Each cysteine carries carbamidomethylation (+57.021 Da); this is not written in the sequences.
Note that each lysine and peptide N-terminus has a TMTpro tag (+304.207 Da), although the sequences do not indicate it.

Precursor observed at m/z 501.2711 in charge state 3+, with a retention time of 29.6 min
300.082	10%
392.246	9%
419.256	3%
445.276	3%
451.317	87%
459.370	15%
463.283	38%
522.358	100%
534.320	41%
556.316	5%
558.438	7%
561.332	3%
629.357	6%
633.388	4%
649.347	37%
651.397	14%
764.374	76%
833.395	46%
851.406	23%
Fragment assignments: y1 +K = 451.32, y2 +A = 522.36, y3 +E = 651.40, b1 +S = 392.25, b2 +A = 463.28, b3 +A = 534.32, b4 +D = 649.35, b5 +D = 764.37, b6 +S = 851.41, y3-H2O = 633.39, b2-H2O = 445.28, b6-H2O = 833.40
Proposed sequence: SAADDSEAK
Reliability: 99%
Modifications: only the fixed ones
Elemental formula: C50[13C]14H106N12[15N]4O24
Monoisotopic mass: 1500.7917 Da
Cleavages seen: 8 of 8
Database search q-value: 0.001
Species: Homo sapiens
Residues whose order the peaks leave open: none

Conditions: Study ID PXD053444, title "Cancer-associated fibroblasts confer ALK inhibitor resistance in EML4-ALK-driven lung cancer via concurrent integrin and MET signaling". The material is from Homo sapiens. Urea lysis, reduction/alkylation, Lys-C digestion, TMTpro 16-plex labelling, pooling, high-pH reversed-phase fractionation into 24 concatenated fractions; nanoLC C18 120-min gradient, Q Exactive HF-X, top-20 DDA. Sample conditions: run type: fraction series; extract: whole proteome (no phospho-enrichment); tmt channels: vehicle (DMSO) or ALK inhibitor (AL1), monoculture or coculture with fibroblasts, 4 replicates each; fraction: 05.